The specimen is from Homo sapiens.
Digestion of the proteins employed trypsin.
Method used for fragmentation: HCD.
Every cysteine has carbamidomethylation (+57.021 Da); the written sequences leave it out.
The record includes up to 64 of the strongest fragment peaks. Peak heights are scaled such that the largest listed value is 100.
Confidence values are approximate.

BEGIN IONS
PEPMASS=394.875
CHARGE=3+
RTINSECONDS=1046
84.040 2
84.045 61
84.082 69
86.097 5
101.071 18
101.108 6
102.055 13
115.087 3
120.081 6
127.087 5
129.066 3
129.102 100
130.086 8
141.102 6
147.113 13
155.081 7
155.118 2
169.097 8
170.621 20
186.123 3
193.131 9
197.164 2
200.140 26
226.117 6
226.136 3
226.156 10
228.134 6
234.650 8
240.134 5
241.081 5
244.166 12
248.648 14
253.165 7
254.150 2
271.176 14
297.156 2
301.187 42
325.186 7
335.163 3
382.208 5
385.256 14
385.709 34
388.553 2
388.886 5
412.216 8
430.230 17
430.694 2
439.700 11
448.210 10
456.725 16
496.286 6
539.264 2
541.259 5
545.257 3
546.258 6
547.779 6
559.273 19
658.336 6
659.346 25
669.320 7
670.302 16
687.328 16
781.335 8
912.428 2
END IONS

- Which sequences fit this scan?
  AKAPQQEEGPK
Estimated probability: 0.99

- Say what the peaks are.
  84.045,imm(E-H2O)
84.082,imm(K-NH3)
101.071,imm(Q)
101.108,imm(K)
102.055,imm(E)
127.087,b3-H2O^2
129.102,y1-H2O
130.086,y1-NH3
147.113,y1
200.140,b2
226.156,y2-H2O
240.134,b5-NH3^2
244.166,y2
248.648,b5^2
253.165,b3-H2O
254.150,b3-NH3
271.176,b3
297.156,int. APQ
301.187,y3
335.163,y6-H2O^2
412.216,y4-H2O
430.230,y4
448.210,y8-NH3^2
456.725,y8^2
496.286,b5
541.259,y5-H2O
547.779,y10-NH3^2
559.273,y5
669.320,y6-H2O
670.302,y6-NH3
687.328,y6